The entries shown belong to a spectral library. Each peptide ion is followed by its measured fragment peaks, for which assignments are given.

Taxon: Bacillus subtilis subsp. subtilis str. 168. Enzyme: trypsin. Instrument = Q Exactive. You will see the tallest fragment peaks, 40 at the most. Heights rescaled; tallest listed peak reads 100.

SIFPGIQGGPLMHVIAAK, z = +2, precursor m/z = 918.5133
[110.072,9] [immonium H]
[120.081,55] [immonium F]
[129.102,10] [y1-H2O]
[130.087,5] [y1-NH3]
[136.076,12]
[147.113,14] [y1]
[155.082,37] [int(PG)]
[173.129,42] [a2]
[201.124,48] [b2]
[218.150,13] [y2]
[240.171,17]
[245.129,6] [int(FP)]
[268.166,24] [int(PGI)]
[285.192,5]
[289.187,29] [y3]
[302.150,12] [int(FPG)]
[303.174,6]
[348.192,9] [b3]
[387.239,12]
[396.225,25] [int(PGIQ)]
[402.272,18] [y4]
[501.340,7] [y5]
[502.268,5] [b5]
[638.401,12] [y6]
[692.357,7]
[769.441,5] [y7]
[979.579,16] [y9]
[988.501,8]
[988.511,5]
[1036.602,12] [y10]
[1087.575,18]
[1093.620,43] [y11]
[1200.654,10]
[1200.663,5]
[1204.654,30] [y12-NH3]
[1221.675,23] [y12]
[1271.688,13]
[1391.780,12] [y14]
[1488.837,100] [y15]
[1635.902,22] [y16]
Assignment confidence: firm, 99%

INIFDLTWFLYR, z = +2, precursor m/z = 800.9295
[120.081,13] [immonium F]
[129.103,2]
[136.077,8] [immonium Y]
[141.102,4]
[143.118,5]
[157.134,2]
[169.098,9]
[171.113,2]
[175.119,11] [y1]
[183.114,11]
[200.140,17] [a2]
[201.124,3]
[211.108,13] [b2-NH3]
[228.135,100] [b2]
[233.166,5]
[245.078,2]
[265.118,9]
[268.166,7]
[293.114,14]
[296.197,6]
[313.224,3] [a3]
[321.158,3] [y2-NH3]
[338.182,5] [y2]
[341.219,11] [b3]
[375.206,3] [int(NIF)]
[376.188,4] [int(IFD)]
[396.225,9]
[443.265,2]
[451.267,6] [y3]
[525.269,3]
[598.337,10] [y4]
[688.331,3]
[784.416,13] [y5]
[881.439,2]
[885.463,20] [y6]
[998.547,20] [y7]
[1113.578,33] [y8]
[1260.643,53] [y9]
[1373.725,17] [y10]
[1487.763,2] [y11]
Assignment confidence: firm, 99%

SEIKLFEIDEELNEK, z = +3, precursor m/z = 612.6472
[102.055,37] [immonium E]
[120.081,42] [immonium F]
[126.055,23]
[129.102,100] [y1-H2O]
[130.086,11] [y1-NH3]
[147.113,16] [y1]
[154.050,26]
[171.077,25]
[175.119,8]
[183.150,12]
[189.087,84] [a2]
[197.129,9]
[201.124,38] [int(ID-CO)]
[210.265,12]
[217.082,90] [b2]
[228.135,8] [int(LN)]
[229.118,57] [int(ID)]
[242.186,18] [int(IK)]
[244.093,11] [int(NE)]
[245.076,23] [int(DE)]
[258.144,16] [y2-H2O]
[276.156,17] [y2]
[330.166,18] [b3]
[373.172,23] [y3-NH3]
[374.121,21] [int(DEE)]
[390.199,67] [y3]
[503.282,43] [y4]
[518.298,21] [int(KLFE)]
[571.347,20] [b5]
[631.384,12]
[632.322,39] [y5]
[684.346,23]
[718.411,14] [b6]
[761.368,39] [y6]
[797.432,14]
[847.460,51] [b7]
[876.395,86] [y7]
[894.484,58]
[989.481,18] [y8]
[995.524,21]
Assignment confidence: firm, 99%